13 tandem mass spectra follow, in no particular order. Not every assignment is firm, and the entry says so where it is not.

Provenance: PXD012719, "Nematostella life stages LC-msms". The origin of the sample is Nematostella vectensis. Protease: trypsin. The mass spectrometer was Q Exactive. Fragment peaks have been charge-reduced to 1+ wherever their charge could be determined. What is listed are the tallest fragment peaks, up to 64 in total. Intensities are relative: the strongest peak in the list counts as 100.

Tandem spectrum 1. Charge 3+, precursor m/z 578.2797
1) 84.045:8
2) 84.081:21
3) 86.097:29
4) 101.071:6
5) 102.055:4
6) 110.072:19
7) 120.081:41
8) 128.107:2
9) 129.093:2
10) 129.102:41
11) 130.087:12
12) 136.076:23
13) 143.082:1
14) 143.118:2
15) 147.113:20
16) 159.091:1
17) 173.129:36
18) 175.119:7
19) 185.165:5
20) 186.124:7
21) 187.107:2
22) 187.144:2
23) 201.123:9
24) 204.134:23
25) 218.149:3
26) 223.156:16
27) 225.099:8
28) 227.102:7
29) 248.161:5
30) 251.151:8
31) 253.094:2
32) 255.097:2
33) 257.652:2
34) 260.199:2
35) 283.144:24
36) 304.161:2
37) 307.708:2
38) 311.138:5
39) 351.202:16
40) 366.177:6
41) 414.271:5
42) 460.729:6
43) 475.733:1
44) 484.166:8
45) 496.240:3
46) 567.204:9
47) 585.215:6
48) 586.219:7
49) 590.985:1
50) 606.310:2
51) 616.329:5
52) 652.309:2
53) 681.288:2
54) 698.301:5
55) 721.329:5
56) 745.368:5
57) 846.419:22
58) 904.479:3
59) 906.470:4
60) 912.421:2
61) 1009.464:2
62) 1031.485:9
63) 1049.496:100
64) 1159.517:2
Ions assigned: {"y1 +K": 147.113, "y2 +T": 248.161, "y6": 606.310, "y7 +D": 721.329, "y12 2+": 652.309, "b2 +TV": 201.123, "b8": 912.421, "y1-H2O": 129.102, "y1-NH3": 130.087, "y4-NH3 2+": 187.107, "a2": 173.129, "internal IDH": 366.177, "immonium K-NH3": 84.081, "immonium L/I": 86.097, "immonium H": 110.072}
Leading candidate: TVIDHMTNVDTDAATK selected as M+1
Posterior probability: 90%
Calculated mass: 1730.8145 Da | Bond coverage: 7 of 15 | Measured neutral mass: 1731.817 Da (M+1 peak) | Residues whose order the peaks leave open: T1-V2, I3-D4, H5-N8, T11-A14

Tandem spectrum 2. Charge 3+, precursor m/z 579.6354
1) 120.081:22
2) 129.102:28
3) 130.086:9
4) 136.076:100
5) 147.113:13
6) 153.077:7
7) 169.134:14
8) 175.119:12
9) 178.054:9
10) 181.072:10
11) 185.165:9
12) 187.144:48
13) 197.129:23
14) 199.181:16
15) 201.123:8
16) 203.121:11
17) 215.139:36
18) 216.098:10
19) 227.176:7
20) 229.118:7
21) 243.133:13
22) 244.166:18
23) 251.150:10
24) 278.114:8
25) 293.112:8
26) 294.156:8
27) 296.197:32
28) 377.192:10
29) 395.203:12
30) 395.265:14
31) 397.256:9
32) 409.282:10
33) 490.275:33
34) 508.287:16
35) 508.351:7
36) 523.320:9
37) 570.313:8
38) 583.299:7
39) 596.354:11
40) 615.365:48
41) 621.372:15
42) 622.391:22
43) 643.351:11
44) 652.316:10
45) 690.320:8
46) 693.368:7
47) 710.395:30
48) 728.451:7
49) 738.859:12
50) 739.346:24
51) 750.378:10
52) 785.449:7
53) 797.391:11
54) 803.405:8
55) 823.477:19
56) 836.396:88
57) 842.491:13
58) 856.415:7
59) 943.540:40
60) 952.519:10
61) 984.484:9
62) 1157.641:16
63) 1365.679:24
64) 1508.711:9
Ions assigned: {"y1 +K": 147.113, "y2 +P": 244.166, "y5 +C(cam)TF": 652.316, "y6 +S": 739.346, "y7 +P": 836.396, "b2 +VP": 197.129, "b3 +V": 296.197, "b4 +V": 395.265, "b5 +I": 508.351, "b6 +N": 622.391, "b7 +Y": 785.449, "y1-H2O": 129.102, "y1-NH3": 130.086, "a2": 169.134, "internal PVVI": 409.282, "internal PVVIN": 523.320, "immonium F": 120.081, "immonium Y": 136.076}
Leading candidate: VPVVINYNPSC(cam)TFPK selected as M+2
Posterior probability: 99%
Calculated mass: 1733.8811 Da | Bond coverage: 11 of 14 | Measured neutral mass: 1735.884 Da (M+2 peak) | Residues whose order the peaks leave open: V1-P2, C11-F13

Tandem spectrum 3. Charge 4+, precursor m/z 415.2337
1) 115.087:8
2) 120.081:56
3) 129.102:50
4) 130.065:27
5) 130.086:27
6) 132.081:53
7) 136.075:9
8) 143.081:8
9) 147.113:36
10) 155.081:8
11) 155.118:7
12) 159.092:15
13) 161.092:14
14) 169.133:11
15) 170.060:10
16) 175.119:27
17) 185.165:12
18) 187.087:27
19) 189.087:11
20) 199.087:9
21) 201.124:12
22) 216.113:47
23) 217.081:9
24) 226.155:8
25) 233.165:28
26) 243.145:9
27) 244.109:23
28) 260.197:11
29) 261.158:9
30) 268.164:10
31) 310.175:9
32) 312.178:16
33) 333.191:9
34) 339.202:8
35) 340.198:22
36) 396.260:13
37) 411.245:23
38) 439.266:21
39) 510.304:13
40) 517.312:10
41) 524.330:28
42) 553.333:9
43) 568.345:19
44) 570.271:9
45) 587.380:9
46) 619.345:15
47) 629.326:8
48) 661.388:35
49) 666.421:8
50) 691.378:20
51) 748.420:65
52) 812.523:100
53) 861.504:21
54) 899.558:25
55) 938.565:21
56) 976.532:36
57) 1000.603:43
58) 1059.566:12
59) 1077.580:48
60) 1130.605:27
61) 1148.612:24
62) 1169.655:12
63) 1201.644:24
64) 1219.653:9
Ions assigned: {"y1 +R": 175.119, "y2 +H": 312.178, "y3 +V": 411.245, "y4 +L": 524.330, "y5 +H": 661.388, "y6 +S": 748.420, "y7 +I": 861.504, "y8 +D": 976.532, "y9 +T": 1077.580, "y10 +A": 1148.612, "y11 +A": 1219.653, "b2 +(carb)-KA": 243.145, "b3 +P": 340.198, "b4 +V": 439.266, "b5 +A": 510.304, "y9-H2O": 1059.566, "y10-H2O": 1130.605, "y11-H2O": 1201.644, "internal APV": 268.164, "internal APVA": 339.202}
Leading candidate: (carb)-KAPVAATDISHLVHR
Posterior probability: 85%
Calculated mass: 1656.9060 Da | Bond coverage: 13 of 14 | Measured neutral mass: 1656.906 Da | Residues whose order the peaks leave open: K1-A2

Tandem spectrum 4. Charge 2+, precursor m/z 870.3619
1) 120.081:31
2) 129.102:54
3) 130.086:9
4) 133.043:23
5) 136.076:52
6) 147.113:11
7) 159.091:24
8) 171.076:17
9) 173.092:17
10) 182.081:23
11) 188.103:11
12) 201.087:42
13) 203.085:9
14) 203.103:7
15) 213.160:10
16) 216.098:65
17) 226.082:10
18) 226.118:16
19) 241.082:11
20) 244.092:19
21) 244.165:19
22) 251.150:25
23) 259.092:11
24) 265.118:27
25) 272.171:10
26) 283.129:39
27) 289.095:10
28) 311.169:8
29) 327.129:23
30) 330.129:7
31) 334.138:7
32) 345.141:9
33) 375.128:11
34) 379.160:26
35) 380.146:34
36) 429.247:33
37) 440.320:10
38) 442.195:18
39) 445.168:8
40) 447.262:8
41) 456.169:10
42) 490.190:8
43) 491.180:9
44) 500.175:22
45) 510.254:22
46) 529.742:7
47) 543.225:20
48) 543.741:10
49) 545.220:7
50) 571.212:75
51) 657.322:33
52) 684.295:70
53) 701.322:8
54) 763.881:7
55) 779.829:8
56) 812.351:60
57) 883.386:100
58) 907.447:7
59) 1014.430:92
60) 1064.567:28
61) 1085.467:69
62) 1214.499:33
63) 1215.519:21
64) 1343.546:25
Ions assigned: {"y1 +Y": 182.081, "y2 +T": 283.129, "b2 +AM": 203.085, "b4 +C(cam)H": 500.175, "b5 +A": 571.212, "b6 +I": 684.295, "b7 +Q": 812.351, "b8 +A": 883.386, "b8 2+": 442.195, "b9 +M": 1014.430, "b10 +A": 1085.467, "b11 +E": 1214.499, "b12 +E": 1343.546, "b14 2+ +NT": 779.829, "y2-H2O": 265.118, "y3-H2O": 379.160, "y3-NH3": 380.146, "internal AE-CO": 173.092, "internal NT-CO": 188.103, "internal AE": 201.087, "internal NT": 216.098, "internal EN-H2O": 226.082, "internal EE-H2O": 241.082, "internal EN": 244.092, "internal EE": 259.092, "internal ENT-H2O": 327.129, "internal AEE": 330.129, "internal ENT": 345.141, "immonium C(cam)": 133.043, "immonium Y": 136.076}
Leading candidate: AMC(cam)HAIQAMAEENTY
Posterior probability: 99%
Calculated mass: 1738.7113 Da | Bond coverage: 12 of 14 | Measured neutral mass: 1738.709 Da | Residues whose order the peaks leave open: A1-M2, C3-H4

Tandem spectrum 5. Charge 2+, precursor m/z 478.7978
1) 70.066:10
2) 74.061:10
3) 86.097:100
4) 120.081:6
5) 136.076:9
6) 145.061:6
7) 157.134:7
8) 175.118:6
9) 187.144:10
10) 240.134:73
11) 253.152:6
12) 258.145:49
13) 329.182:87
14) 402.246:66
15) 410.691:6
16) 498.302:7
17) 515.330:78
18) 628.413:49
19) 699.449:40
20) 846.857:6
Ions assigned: {"y1 +R": 175.118, "y4 +GLG": 402.246, "y5 +I": 515.330, "y6 +I": 628.413, "y7 +A": 699.449, "b1 +(carb)-T": 145.061, "b2 +L": 258.145, "b3 +A": 329.182, "y5-NH3": 498.302, "b2-H2O": 240.134, "immonium T": 74.061, "immonium L/I": 86.097}
Leading candidate: (carb)-TLAIIGLGR
Posterior probability: 90%
Calculated mass: 955.5815 Da | Bond coverage: 6 of 8 | Measured neutral mass: 955.581 Da | Residues whose order the peaks leave open: G6-G8

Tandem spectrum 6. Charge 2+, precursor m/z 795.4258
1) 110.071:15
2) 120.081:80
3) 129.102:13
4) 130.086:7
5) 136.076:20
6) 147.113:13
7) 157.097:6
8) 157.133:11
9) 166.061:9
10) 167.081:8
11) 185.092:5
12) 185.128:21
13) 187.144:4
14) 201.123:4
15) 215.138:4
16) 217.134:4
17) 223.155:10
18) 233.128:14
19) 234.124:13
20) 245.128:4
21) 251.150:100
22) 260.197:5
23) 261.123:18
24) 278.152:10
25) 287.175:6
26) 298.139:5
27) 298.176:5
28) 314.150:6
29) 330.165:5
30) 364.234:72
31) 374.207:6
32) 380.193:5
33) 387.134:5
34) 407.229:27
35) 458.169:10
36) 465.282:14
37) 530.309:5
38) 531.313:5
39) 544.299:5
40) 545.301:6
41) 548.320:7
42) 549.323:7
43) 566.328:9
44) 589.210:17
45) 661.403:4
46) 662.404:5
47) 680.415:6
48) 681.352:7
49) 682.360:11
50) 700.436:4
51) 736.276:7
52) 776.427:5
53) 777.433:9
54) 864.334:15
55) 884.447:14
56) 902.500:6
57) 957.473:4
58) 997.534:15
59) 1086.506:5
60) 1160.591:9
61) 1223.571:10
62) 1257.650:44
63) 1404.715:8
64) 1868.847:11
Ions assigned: {"y1 +K": 147.113, "y3 +PY": 407.229, "y7": 884.447, "y8 +L": 997.534, "y9 +Y": 1160.591, "y10 +P": 1257.650, "y11 +F": 1404.715, "b2 +IA": 185.128, "y1-H2O": 129.102, "y1-NH3": 130.086, "a2": 157.133, "internal SLP": 298.176, "internal PYL": 374.207, "immonium F": 120.081, "immonium Y": 136.076}
Leading candidate: IAFPYLYNSLPYK selected as M+1
Posterior probability: 99%
Calculated mass: 1587.8337 Da | Bond coverage: 7 of 12 | Measured neutral mass: 1588.837 Da (M+1 peak) | Residues whose order the peaks leave open: I1-A2, Y7-L10, P11-Y12

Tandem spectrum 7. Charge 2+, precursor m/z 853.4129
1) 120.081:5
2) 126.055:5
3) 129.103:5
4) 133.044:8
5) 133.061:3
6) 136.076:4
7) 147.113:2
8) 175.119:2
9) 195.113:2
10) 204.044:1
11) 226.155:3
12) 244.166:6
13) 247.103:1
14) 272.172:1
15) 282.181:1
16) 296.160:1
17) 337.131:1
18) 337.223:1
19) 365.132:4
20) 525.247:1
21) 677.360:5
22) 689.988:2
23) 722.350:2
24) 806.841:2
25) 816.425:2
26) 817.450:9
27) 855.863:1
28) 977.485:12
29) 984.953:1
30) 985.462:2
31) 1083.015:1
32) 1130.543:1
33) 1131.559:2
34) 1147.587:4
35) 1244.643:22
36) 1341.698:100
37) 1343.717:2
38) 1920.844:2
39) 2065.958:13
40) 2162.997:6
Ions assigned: {"y1 +R": 175.119, "y2 +P": 272.172, "y7": 817.450, "y8 +C(cam)": 977.485, "y10 +GI": 1147.587, "y11 +P": 1244.643, "y12 +P": 1341.698, "a3": 337.131, "internal PP": 195.113, "internal PPGIC(cam)": 525.247, "immonium F": 120.081, "immonium C(cam)": 133.044}
Leading candidate: FGC(cam)PPGIC(cam)PITFSPR
Posterior probability: 99%
Calculated mass: 1704.8116 Da | Bond coverage: 7 of 14 | Measured neutral mass: 1704.811 Da | Residues whose order the peaks leave open: F1-C3, G6-I7, P9-S13

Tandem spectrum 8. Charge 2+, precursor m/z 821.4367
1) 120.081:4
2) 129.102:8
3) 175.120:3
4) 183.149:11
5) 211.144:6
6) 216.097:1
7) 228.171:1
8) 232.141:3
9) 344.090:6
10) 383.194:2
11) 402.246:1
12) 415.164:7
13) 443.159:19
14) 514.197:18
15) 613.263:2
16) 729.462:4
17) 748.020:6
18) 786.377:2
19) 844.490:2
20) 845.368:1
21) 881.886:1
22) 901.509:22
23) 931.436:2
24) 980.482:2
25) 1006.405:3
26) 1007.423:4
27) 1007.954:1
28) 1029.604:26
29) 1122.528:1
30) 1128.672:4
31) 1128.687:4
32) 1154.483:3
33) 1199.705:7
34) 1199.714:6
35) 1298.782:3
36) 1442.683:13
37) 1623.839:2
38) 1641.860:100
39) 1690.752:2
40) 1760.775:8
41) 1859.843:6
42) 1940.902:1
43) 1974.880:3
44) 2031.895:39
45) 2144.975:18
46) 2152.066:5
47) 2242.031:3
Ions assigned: {"y1 +R": 175.120, "y2 +G": 232.141, "y4 +AV": 402.246, "y7 +TIL": 729.462, "y8 +D": 844.490, "y9 +G": 901.509, "y10 +K": 1029.604, "y11 +V": 1128.672, "y12 +A": 1199.714, "y13 +V": 1298.782, "b3 +C(pyrocam)EA": 344.090, "b4 +V": 443.159, "b5 +A": 514.197, "b6 +V": 613.263, "a4": 415.164, "precursor": 1641.860}
Leading candidate: C(pyrocam)EAVAVKGDTILAVGR
Posterior probability: 70%
Measured neutral mass: 1640.859 Da

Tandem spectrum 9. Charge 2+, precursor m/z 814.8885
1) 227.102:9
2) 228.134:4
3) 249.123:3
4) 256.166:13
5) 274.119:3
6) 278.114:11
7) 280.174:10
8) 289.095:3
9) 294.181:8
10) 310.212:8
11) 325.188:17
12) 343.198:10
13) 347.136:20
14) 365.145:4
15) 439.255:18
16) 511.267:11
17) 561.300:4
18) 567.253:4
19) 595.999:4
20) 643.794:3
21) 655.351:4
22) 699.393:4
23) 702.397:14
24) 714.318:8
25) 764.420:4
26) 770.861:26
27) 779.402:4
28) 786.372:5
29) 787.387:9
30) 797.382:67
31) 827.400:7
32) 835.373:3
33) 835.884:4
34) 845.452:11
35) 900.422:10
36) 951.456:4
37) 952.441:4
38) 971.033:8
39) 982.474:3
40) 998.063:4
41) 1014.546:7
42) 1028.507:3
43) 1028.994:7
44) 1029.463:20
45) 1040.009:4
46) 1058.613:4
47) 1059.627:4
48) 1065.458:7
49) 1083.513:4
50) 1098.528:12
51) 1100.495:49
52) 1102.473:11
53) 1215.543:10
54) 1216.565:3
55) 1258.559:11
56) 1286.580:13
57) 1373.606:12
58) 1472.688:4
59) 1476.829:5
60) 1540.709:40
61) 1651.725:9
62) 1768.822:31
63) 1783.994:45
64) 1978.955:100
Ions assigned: {"y2 +FK": 294.181, "y7": 786.372, "y9 +EN": 1029.463, "y10 +A": 1100.495, "y11 +W": 1286.580, "y11 2+": 643.794, "y12 +S": 1373.606, "y13 +V": 1472.688, "b2 +(carb)-IV": 256.166, "b3 +S": 343.198, "b8": 900.422, "b3-H2O": 325.188, "b4-H2O": 511.267}
Leading candidate: (carb)-IVSWAENGQGSYFK
Posterior probability: 90%
Calculated mass: 1627.7631 Da | Bond coverage: 8 of 13 | Measured neutral mass: 1627.762 Da | Residues whose order the peaks leave open: E6-N7, Q9-Y12, F13-K14

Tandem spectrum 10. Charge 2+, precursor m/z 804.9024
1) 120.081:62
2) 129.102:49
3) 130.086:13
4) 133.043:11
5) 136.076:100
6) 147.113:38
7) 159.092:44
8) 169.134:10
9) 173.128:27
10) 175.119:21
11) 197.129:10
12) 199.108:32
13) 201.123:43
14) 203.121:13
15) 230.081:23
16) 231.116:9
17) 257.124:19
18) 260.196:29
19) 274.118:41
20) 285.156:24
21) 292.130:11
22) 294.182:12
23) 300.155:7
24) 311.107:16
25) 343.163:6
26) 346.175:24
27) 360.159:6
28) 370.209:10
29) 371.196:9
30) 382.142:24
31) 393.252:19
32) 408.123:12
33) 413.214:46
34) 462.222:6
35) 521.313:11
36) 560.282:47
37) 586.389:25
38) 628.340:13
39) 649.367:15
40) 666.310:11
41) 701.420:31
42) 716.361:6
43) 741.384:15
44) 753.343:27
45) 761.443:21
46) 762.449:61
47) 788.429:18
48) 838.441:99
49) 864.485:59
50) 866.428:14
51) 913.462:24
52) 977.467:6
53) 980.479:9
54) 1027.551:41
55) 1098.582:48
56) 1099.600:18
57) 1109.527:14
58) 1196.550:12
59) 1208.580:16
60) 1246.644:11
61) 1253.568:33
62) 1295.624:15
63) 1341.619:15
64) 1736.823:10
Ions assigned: {"y1 +K": 147.113, "y2 +L": 260.196, "y5 +NLV": 586.389, "y6 +N(deam)": 701.420, "y7 +Y": 864.485, "y8 +Y": 1027.551, "y9 +A": 1098.582, "b2 +LS": 201.123, "y1-H2O": 129.102, "y1-NH3": 130.086, "b3-H2O": 346.175, "a2": 173.128, "internal N(deam)NL": 343.163, "internal YM(ox)A": 382.142, "immonium Y": 136.076}
Leading candidate: LSYM(ox)AYYN(deam)NLVLK
Posterior probability: 95%
Calculated mass: 1607.7905 Da | Bond coverage: 8 of 12 | Measured neutral mass: 1607.790 Da | Residues whose order the peaks leave open: L1-S2, Y3-M4, N9-V11

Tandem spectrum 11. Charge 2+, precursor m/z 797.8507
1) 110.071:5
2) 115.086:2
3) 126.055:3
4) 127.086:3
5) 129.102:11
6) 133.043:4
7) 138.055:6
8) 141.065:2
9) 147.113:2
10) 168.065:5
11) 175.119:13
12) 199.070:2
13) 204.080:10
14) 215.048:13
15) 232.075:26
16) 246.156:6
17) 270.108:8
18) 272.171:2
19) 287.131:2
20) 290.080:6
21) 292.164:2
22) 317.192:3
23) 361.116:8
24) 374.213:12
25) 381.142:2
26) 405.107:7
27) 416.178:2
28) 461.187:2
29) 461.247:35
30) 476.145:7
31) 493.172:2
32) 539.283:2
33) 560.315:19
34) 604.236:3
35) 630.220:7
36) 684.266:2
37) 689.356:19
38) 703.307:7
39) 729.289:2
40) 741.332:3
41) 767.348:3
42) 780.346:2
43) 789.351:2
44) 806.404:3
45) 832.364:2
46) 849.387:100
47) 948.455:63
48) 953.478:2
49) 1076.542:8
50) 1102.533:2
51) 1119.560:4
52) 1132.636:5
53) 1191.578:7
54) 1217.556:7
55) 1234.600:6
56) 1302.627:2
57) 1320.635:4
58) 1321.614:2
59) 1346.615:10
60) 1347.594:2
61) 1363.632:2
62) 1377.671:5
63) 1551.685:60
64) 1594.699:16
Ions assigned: {"y1 +R": 175.119, "y2 +A": 246.156, "y3 +A": 317.192, "y4 +G": 374.213, "y5 +S": 461.247, "y6 +V": 560.315, "y7 +E": 689.356, "y8 +C(cam)": 849.387, "y9 +V": 948.455, "y10 +K(carb)": 1119.560, "y11 +D": 1234.600, "y12 +E": 1363.632, "b2 +AC(cam)": 232.075, "b3 +E": 361.116, "b4 +D": 476.145, "y8-NH3": 832.364, "y10-NH3": 1102.533, "y11-NH3": 1217.556, "y12-NH3": 1346.615, "b5-NH3": 630.220, "b6-NH3": 729.289, "a2": 204.080, "precursor": 1594.699, "internal C(cam)E": 290.080, "internal C(cam)ED": 405.107, "internal EDK(carb)": 416.178, "immonium C(cam)": 133.043}
Leading candidate: AC(cam)EDK(carb)VC(cam)EVSGAAR
Posterior probability: 90%
Calculated mass: 1593.6875 Da | Bond coverage: 12 of 13 | Measured neutral mass: 1593.687 Da | Residues whose order the peaks leave open: A1-C2

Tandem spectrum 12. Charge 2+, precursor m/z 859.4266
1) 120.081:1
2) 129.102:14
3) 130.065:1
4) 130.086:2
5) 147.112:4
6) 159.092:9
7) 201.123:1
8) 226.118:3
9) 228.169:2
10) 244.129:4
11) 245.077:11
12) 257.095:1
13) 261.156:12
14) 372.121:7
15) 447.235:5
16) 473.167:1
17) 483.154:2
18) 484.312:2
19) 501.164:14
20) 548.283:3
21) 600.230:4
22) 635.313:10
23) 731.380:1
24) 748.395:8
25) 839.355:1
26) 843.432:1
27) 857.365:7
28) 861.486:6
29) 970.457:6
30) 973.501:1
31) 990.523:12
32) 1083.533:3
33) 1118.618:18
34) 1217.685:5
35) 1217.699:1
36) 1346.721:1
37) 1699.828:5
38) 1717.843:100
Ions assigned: {"y1 +K": 147.112, "y2 +N": 261.156, "y3 +W": 447.235, "y4 +T": 548.283, "y5 +S": 635.313, "y6 +I": 748.395, "y7 +I": 861.486, "y8 +E": 990.523, "y9 +K": 1118.618, "y10 +V": 1217.685, "y11 +E": 1346.721, "y12 2+ +D": 731.380, "b2 +C(pyrocam)L": 257.095, "b3 +D": 372.121, "b4 +E": 501.164, "b5 +V": 600.230, "b7 +KE": 857.365, "b8 +I": 970.457, "b9 +I": 1083.533, "y1-H2O": 129.102, "y1-NH3": 130.086, "y2-NH3": 244.129, "y8-NH3": 973.501, "b4-H2O": 483.154, "b7-H2O": 839.355, "a4": 473.167, "precursor": 1717.843, "internal IS": 201.123, "internal VK": 228.169, "internal DE": 245.077, "internal KEII": 484.312, "immonium W": 159.092}
Leading candidate: C(pyrocam)LDEVKEIISTWNK
Posterior probability: 75%
Measured neutral mass: 1716.839 Da

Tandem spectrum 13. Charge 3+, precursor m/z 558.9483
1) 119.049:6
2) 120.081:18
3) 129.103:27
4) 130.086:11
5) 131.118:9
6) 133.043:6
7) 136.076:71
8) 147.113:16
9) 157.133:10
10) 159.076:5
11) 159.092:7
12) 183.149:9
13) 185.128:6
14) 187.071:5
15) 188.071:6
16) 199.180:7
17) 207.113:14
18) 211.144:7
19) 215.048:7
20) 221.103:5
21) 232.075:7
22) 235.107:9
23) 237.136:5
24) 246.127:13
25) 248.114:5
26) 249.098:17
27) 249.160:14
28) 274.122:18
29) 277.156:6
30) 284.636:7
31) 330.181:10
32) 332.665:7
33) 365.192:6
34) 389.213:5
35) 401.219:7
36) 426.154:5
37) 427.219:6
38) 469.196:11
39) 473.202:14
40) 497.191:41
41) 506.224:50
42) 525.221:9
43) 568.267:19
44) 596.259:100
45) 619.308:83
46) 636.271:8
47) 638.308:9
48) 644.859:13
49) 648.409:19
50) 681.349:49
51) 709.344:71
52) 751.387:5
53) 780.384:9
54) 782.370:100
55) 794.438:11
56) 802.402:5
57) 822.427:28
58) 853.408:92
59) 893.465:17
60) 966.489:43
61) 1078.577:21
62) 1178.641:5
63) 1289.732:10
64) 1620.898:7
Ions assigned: {"y1 +K": 147.113, "y4 +N(-nh3)FD": 506.224, "y5 +L": 619.308, "y6 +Y": 782.370, "y7 +A": 853.408, "y8 +L": 966.489, "y10 +VI": 1178.641, "y13 2+ +C(cam)QH": 802.402, "b2 +AC(cam)": 232.075, "b4 +QH": 497.191, "b4 2+": 249.098, "b5 +V": 596.259, "b6 +I": 709.344, "b7 +L": 822.427, "b8 +A": 893.465, "y1-H2O": 129.103, "y1-NH3": 130.086, "a4": 469.196, "a5": 568.267, "a6": 681.349, "a7": 794.438, "internal LA-CO": 157.133, "internal LA": 185.128, "internal AY-CO": 207.113, "internal AY": 235.107, "internal HV": 237.136, "internal YL-CO": 249.160, "internal YL": 277.156, "internal QHV": 365.192, "internal C(cam)QH": 426.154, "internal LN(-nh3)FD": 473.202, "internal C(cam)QHV": 525.221, "immonium F": 120.081, "immonium C(cam)": 133.043, "immonium Y": 136.076}
Leading candidate: AC(cam)QHVILAYLN(-nh3)FDK
Posterior probability: 70%
Measured neutral mass: 1673.823 Da